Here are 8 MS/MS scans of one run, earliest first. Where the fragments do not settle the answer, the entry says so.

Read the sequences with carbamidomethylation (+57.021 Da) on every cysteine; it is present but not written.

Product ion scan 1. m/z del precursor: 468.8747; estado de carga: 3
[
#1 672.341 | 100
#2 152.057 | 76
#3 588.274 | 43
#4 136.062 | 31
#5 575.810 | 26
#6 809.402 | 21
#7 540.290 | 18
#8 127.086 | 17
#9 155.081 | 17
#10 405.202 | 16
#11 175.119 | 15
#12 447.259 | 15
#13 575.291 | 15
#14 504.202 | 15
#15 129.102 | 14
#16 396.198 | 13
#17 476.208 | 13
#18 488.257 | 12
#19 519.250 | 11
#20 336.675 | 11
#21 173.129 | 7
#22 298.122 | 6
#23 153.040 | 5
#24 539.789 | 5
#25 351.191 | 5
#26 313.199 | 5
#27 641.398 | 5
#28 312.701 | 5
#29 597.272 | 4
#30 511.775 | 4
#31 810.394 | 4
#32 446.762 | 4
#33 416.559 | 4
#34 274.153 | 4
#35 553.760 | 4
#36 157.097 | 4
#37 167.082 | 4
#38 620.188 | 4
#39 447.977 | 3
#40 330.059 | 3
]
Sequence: ISS[Phospho]PMHPSAGGQR
Probability correct: 0.95
Other possibilities: -
Calculated mass: 1403.6017 Da
Bonds covered: 6 of 12
Neutral mass: 1403.602 Da
Annotation:
[
#1 672.341 | 100 = y7
#2 152.057 | 76 = unassigned
#3 588.274 | 43 = unassigned
#4 136.062 | 31 = unassigned
#5 575.810 | 26 = unassigned
#6 809.402 | 21 = y8
#7 540.290 | 18 = unassigned
#8 127.086 | 17 = unassigned
#9 155.081 | 17 = unassigned
#10 405.202 | 16 = y8²⁺
#11 175.119 | 15 = y1
#12 447.259 | 15 = unassigned
#13 575.291 | 15 = y6
#14 504.202 | 15 = unassigned
#15 129.102 | 14 = unassigned
#16 396.198 | 13 = y8-H2O²⁺
#17 476.208 | 13 = unassigned
#18 488.257 | 12 = y5
#19 519.250 | 11 = y10²⁺
#20 336.675 | 11 = y7²⁺
#21 173.129 | 7 = a2
#22 298.122 | 6 = unassigned
#23 153.040 | 5 = unassigned
#24 539.789 | 5 = unassigned
#25 351.191 | 5 = unassigned
#26 313.199 | 5 = unassigned
#27 641.398 | 5 = unassigned
#28 312.701 | 5 = unassigned
#29 597.272 | 4 = y12-H3PO4²⁺
#30 511.775 | 4 = unassigned
#31 810.394 | 4 = unassigned
#32 446.762 | 4 = unassigned
#33 416.559 | 4 = unassigned
#34 274.153 | 4 = unassigned
#35 553.760 | 4 = y11-H3PO4²⁺
#36 157.097 | 4 = unassigned
#37 167.082 | 4 = unassigned
#38 620.188 | 4 = unassigned
#39 447.977 | 3 = unassigned
#40 330.059 | 3 = unassigned
]

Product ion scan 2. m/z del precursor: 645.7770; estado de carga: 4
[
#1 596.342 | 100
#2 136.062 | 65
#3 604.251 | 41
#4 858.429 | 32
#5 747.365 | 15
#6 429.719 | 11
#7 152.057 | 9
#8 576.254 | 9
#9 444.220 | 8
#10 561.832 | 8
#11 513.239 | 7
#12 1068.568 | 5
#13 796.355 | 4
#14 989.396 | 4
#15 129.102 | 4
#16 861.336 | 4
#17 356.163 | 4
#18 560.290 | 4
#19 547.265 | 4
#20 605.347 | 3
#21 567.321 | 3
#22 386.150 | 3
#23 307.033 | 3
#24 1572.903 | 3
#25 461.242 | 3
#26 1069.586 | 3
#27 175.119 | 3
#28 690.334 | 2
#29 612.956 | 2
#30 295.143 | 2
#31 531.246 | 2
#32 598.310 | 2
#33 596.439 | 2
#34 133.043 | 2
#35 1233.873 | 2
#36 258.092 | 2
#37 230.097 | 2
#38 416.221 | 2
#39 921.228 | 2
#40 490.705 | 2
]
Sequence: RSEACPCQPDSGS[Phospho]PLPAEEEKR
Probability correct: 0.70
Other possibilities: RSEACPCQPDS[Phospho]GSPLPAEEEKR (0.20)
The site of the modification is ambiguous.
Neutral mass: 2579.079 Da
Annotation (first sequence):
[
#1 596.342 | 100 = unassigned
#2 136.062 | 65 = unassigned
#3 604.251 | 41 = b5
#4 858.429 | 32 = y7
#5 747.365 | 15 = y14-H3PO4²⁺
#6 429.719 | 11 = y7²⁺
#7 152.057 | 9 = unassigned
#8 576.254 | 9 = a5
#9 444.220 | 8 = b4
#10 561.832 | 8 = unassigned
#11 513.239 | 7 = unassigned
#12 1068.568 | 5 = y9
#13 796.355 | 4 = y14²⁺
#14 989.396 | 4 = b8
#15 129.102 | 4 = unassigned
#16 861.336 | 4 = b7
#17 356.163 | 4 = b3-NH3
#18 560.290 | 4 = unassigned
#19 547.265 | 4 = unassigned
#20 605.347 | 3 = unassigned
#21 567.321 | 3 = unassigned
#22 386.150 | 3 = int(PCQ)
#23 307.033 | 3 = unassigned
#24 1572.903 | 3 = unassigned
#25 461.242 | 3 = unassigned
#26 1069.586 | 3 = unassigned
#27 175.119 | 3 = y1
#28 690.334 | 2 = y5
#29 612.956 | 2 = unassigned
#30 295.143 | 2 = unassigned
#31 531.246 | 2 = y14³⁺
#32 598.310 | 2 = unassigned
#33 596.439 | 2 = unassigned
#34 133.043 | 2 = immonium C(cam)
#35 1233.873 | 2 = unassigned
#36 258.092 | 2 = unassigned
#37 230.097 | 2 = unassigned
#38 416.221 | 2 = unassigned
#39 921.228 | 2 = unassigned
#40 490.705 | 2 = unassigned
]

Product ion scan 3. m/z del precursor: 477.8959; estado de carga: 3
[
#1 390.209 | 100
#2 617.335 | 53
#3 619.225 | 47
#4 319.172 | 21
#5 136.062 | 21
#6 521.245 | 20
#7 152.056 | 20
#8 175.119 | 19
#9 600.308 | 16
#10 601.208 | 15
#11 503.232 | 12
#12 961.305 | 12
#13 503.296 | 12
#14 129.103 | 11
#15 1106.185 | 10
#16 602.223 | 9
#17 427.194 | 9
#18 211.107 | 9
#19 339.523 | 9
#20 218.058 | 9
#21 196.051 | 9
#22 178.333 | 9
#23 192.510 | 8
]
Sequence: S[Phospho]AHATAPVNIAGSR
Probability correct: 0.75
Other possibilities: SAHAT[Phospho]APVNIAGSR (0.15)
The site of the modification is ambiguous.
Neutral mass: 1430.666 Da
Annotation (first sequence):
[
#1 390.209 | 100 = y4
#2 617.335 | 53 = y6
#3 619.225 | 47 = b6
#4 319.172 | 21 = y3
#5 136.062 | 21 = unassigned
#6 521.245 | 20 = b6-H3PO4
#7 152.056 | 20 = unassigned
#8 175.119 | 19 = y1
#9 600.308 | 16 = y6-NH3
#10 601.208 | 15 = b6-H2O
#11 503.232 | 12 = unassigned
#12 961.305 | 12 = unassigned
#13 503.296 | 12 = y5
#14 129.103 | 11 = unassigned
#15 1106.185 | 10 = unassigned
#16 602.223 | 9 = unassigned
#17 427.194 | 9 = unassigned
#18 211.107 | 9 = unassigned
#19 339.523 | 9 = unassigned
#20 218.058 | 9 = unassigned
#21 196.051 | 9 = unassigned
#22 178.333 | 9 = unassigned
#23 192.510 | 8 = unassigned
]

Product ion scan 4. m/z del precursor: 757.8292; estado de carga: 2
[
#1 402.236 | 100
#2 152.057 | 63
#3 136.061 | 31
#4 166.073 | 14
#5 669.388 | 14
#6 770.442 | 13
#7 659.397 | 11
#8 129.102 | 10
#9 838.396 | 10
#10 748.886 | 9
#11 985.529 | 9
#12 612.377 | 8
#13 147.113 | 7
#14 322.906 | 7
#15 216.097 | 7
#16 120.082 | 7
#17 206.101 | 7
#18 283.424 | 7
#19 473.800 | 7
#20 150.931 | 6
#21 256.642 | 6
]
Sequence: TNS[Phospho]M[Oxidation]GSATGPLPGTK
Probability correct: 0.85
Other possibilities: T[Phospho]NSM[Oxidation]GSATGPLPGTK (0.10); TNSM[Oxidation]GS[Phospho]ATGPLPGTK (0.05)
The site of the modification is ambiguous.
Calculated mass: 1513.6484 Da
Bonds covered: 7 of 14
Neutral mass: 1513.644 Da
Annotation (first sequence):
[
#1 402.236 | 100 = y4
#2 152.057 | 63 = unassigned
#3 136.061 | 31 = unassigned
#4 166.073 | 14 = unassigned
#5 669.388 | 14 = y7
#6 770.442 | 13 = y8
#7 659.397 | 11 = unassigned
#8 129.102 | 10 = y1-H2O
#9 838.396 | 10 = unassigned
#10 748.886 | 9 = unassigned
#11 985.529 | 9 = y11
#12 612.377 | 8 = y6
#13 147.113 | 7 = y1
#14 322.906 | 7 = unassigned
#15 216.097 | 7 = b2
#16 120.082 | 7 = unassigned
#17 206.101 | 7 = unassigned
#18 283.424 | 7 = unassigned
#19 473.800 | 7 = unassigned
#20 150.931 | 6 = unassigned
#21 256.642 | 6 = unassigned
]

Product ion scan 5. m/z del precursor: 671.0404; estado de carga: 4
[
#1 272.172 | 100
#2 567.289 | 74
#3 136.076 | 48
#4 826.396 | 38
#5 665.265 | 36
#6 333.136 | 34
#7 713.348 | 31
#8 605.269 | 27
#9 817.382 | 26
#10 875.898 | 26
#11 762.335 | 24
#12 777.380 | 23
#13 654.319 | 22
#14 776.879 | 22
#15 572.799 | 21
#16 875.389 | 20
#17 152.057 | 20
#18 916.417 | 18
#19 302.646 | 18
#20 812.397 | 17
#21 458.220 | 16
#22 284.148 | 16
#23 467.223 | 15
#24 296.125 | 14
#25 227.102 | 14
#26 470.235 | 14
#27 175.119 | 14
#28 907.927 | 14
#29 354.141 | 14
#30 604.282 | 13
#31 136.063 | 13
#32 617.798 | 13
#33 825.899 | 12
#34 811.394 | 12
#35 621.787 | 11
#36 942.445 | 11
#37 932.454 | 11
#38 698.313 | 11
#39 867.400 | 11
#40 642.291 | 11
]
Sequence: QQDLHLES[Phospho]PQRQPEYSPES[Phospho]PR
Probability correct: 0.90
Other possibilities: -
Calculated mass: 2680.1320 Da
Bonds covered: 3 of 20
Neutral mass: 2680.132 Da
Annotation:
[
#1 272.172 | 100 = y2
#2 567.289 | 74 = y5-H3PO4
#3 136.076 | 48 = immonium Y
#4 826.396 | 38 = unassigned
#5 665.265 | 36 = y5
#6 333.136 | 34 = y5²⁺
#7 713.348 | 31 = unassigned
#8 605.269 | 27 = b5-NH3
#9 817.382 | 26 = y7-H3PO4
#10 875.898 | 26 = b14-NH3²⁺ iso1
#11 762.335 | 24 = b12-NH3²⁺
#12 777.380 | 23 = y13-H3PO4²⁺ iso1
#13 654.319 | 22 = y6-H3PO4
#14 776.879 | 22 = y13-H3PO4²⁺
#15 572.799 | 21 = unassigned
#16 875.389 | 20 = b14-NH3²⁺
#17 152.057 | 20 = unassigned
#18 916.417 | 18 = unassigned
#19 302.646 | 18 = b5-H2O²⁺
#20 812.397 | 17 = unassigned
#21 458.220 | 16 = unassigned
#22 284.148 | 16 = y5-H3PO4²⁺
#23 467.223 | 15 = b4-H2O
#24 296.125 | 14 = unassigned
#25 227.102 | 14 = int(PE)
#26 470.235 | 14 = y4-H3PO4
#27 175.119 | 14 = y1
#28 907.927 | 14 = unassigned
#29 354.141 | 14 = b3-H2O
#30 604.282 | 13 = b5-H2O
#31 136.063 | 13 = unassigned
#32 617.798 | 13 = unassigned
#33 825.899 | 12 = unassigned
#34 811.394 | 12 = unassigned
#35 621.787 | 11 = unassigned
#36 942.445 | 11 = unassigned
#37 932.454 | 11 = unassigned
#38 698.313 | 11 = b11-NH3²⁺
#39 867.400 | 11 = unassigned
#40 642.291 | 11 = unassigned
]

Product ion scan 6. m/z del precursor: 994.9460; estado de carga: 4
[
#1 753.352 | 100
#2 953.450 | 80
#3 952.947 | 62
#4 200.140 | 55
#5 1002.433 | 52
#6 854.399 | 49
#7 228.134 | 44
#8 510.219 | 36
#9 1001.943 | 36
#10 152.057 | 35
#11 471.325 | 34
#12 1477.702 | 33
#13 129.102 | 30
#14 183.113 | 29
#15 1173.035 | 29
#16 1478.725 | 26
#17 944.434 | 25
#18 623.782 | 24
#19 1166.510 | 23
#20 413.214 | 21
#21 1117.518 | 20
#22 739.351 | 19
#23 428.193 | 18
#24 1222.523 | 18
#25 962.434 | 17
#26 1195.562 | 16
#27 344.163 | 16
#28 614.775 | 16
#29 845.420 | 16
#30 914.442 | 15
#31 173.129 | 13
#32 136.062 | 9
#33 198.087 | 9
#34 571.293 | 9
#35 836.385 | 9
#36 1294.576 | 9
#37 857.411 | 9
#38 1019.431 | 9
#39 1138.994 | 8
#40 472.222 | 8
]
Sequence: QVPVM[Oxidation]QGTGM[Oxidation]QGASIQGGSQPGGFS[Phospho]PGQNQVTPQDHEK
Probability correct: 0.90
Other possibilities: -
Calculated mass: 3975.7517 Da
Bonds covered: 12 of 37
Neutral mass: 3975.755 Da
Annotation:
[
#1 753.352 | 100 = y6
#2 953.450 | 80 = y8
#3 952.947 | 62 = y18-H3PO4²⁺
#4 200.140 | 55 = a2
#5 1002.433 | 52 = unassigned
#6 854.399 | 49 = y7
#7 228.134 | 44 = b2
#8 510.219 | 36 = unassigned
#9 1001.943 | 36 = y18²⁺
#10 152.057 | 35 = unassigned
#11 471.325 | 34 = unassigned
#12 1477.702 | 33 = y13
#13 129.102 | 30 = y1-H2O
#14 183.113 | 29 = unassigned
#15 1173.035 | 29 = unassigned
#16 1478.725 | 26 = unassigned
#17 944.434 | 25 = unassigned
#18 623.782 | 24 = unassigned
#19 1166.510 | 23 = y22²⁺
#20 413.214 | 21 = y3
#21 1117.518 | 20 = y22-H3PO4²⁺
#22 739.351 | 19 = y13²⁺
#23 428.193 | 18 = unassigned
#24 1222.523 | 18 = unassigned
#25 962.434 | 17 = unassigned
#26 1195.562 | 16 = y10
#27 344.163 | 16 = int(PVM[Oxidation])
#28 614.775 | 16 = unassigned
#29 845.420 | 16 = unassigned
#30 914.442 | 15 = b9
#31 173.129 | 13 = unassigned
#32 136.062 | 9 = unassigned
#33 198.087 | 9 = unassigned
#34 571.293 | 9 = b5
#35 836.385 | 9 = y7-H2O
#36 1294.576 | 9 = unassigned
#37 857.411 | 9 = b8
#38 1019.431 | 9 = unassigned
#39 1138.994 | 8 = unassigned
#40 472.222 | 8 = int(PVM[Oxidation]Q)
]

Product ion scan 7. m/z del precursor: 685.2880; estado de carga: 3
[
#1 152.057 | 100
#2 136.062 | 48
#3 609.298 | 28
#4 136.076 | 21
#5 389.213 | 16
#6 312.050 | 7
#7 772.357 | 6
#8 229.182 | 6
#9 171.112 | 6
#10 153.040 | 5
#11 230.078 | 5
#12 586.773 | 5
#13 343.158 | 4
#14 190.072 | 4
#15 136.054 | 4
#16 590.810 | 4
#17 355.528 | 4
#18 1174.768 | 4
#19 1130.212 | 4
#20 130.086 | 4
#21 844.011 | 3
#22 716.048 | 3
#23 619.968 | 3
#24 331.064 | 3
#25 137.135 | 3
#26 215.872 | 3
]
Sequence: IGGDAGTSLNS[Phospho]NDYGYGGQK
Probability correct: 0.40
Other possibilities: IGGDAGTS[Phospho]LNSNDYGYGGQK (0.35); IGGDAGT[Phospho]SLNSNDYGYGGQK (0.15)
The site of the modification is ambiguous.
Neutral mass: 2052.842 Da
Annotation (first sequence):
[
#1 152.057 | 100 = unassigned
#2 136.062 | 48 = unassigned
#3 609.298 | 28 = y6
#4 136.076 | 21 = immonium Y
#5 389.213 | 16 = y4
#6 312.050 | 7 = unassigned
#7 772.357 | 6 = y7
#8 229.182 | 6 = unassigned
#9 171.112 | 6 = b2
#10 153.040 | 5 = unassigned
#11 230.078 | 5 = int(GGD)
#12 586.773 | 5 = unassigned
#13 343.158 | 4 = b4
#14 190.072 | 4 = unassigned
#15 136.054 | 4 = unassigned
#16 590.810 | 4 = unassigned
#17 355.528 | 4 = unassigned
#18 1174.768 | 4 = unassigned
#19 1130.212 | 4 = unassigned
#20 130.086 | 4 = y1-NH3
#21 844.011 | 3 = unassigned
#22 716.048 | 3 = unassigned
#23 619.968 | 3 = unassigned
#24 331.064 | 3 = unassigned
#25 137.135 | 3 = unassigned
#26 215.872 | 3 = unassigned
]

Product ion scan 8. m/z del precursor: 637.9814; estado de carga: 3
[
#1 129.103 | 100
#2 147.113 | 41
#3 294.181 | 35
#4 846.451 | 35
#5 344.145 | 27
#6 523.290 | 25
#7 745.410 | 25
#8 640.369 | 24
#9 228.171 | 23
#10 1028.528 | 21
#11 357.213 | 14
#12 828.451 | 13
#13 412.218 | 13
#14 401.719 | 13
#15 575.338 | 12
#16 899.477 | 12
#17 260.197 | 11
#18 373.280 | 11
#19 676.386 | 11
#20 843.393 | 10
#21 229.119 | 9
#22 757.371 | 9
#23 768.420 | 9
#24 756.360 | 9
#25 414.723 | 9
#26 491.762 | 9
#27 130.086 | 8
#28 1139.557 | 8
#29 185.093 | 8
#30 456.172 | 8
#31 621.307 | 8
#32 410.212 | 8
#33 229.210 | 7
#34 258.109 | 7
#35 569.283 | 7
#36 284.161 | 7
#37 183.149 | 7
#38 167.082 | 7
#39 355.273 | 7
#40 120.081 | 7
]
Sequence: VKEPSVQEATS[Phospho]TSDILK
Probability correct: 0.90
Other possibilities: -
Calculated mass: 1910.9238 Da
Bonds covered: 9 of 16
Neutral mass: 1910.922 Da
Annotation:
[
#1 129.103 | 100 = y1-H2O
#2 147.113 | 41 = y1
#3 294.181 | 35 = unassigned
#4 846.451 | 35 = y8-H3PO4
#5 344.145 | 27 = unassigned
#6 523.290 | 25 = b5-H2O
#7 745.410 | 25 = y7-H3PO4
#8 640.369 | 24 = b6
#9 228.171 | 23 = b2
#10 1028.528 | 21 = unassigned
#11 357.213 | 14 = b3
#12 828.451 | 13 = unassigned
#13 412.218 | 13 = int(PSVQ)
#14 401.719 | 13 = unassigned
#15 575.338 | 12 = y5
#16 899.477 | 12 = unassigned
#17 260.197 | 11 = y2
#18 373.280 | 11 = y3
#19 676.386 | 11 = y6
#20 843.393 | 10 = unassigned
#21 229.119 | 9 = int(DI)
#22 757.371 | 9 = unassigned
#23 768.420 | 9 = b7
#24 756.360 | 9 = unassigned
#25 414.723 | 9 = unassigned
#26 491.762 | 9 = unassigned
#27 130.086 | 8 = y1-NH3
#28 1139.557 | 8 = unassigned
#29 185.093 | 8 = int(PS)
#30 456.172 | 8 = unassigned
#31 621.307 | 8 = unassigned
#32 410.212 | 8 = unassigned
#33 229.210 | 7 = unassigned
#34 258.109 | 7 = int(QE)
#35 569.283 | 7 = unassigned
#36 284.161 | 7 = int(PSV)
#37 183.149 | 7 = unassigned
#38 167.082 | 7 = int(PS-H2O)
#39 355.273 | 7 = y3-H2O
#40 120.081 | 7 = unassigned
]

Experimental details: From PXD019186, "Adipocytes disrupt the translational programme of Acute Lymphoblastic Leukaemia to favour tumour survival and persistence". Organism: Homo sapiens. The study asks how bone marrow adipocytes change the signalling of acute lymphoblastic leukaemia cells. Nalm-6 cells were co-cultured with 3T3-L1 adipocytes or pre-adipocytes for 24 or 72 h, then profiled by label-free phosphoproteomics. There were two biological replicates per condition, each injected twice. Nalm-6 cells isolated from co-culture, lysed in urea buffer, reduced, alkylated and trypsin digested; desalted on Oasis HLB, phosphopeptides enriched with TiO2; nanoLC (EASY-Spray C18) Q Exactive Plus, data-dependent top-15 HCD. Experimental condition: strain: Nalm-6; material: leukaemia cells isolated from co-culture; health: acute lymphoblastic leukaemia; medium: RPMI 1640 with 10% FBS; extract: phosphopeptides (TiO2 enrichment). The proteins had been digested by trypsin. Method used for fragmentation: HCD.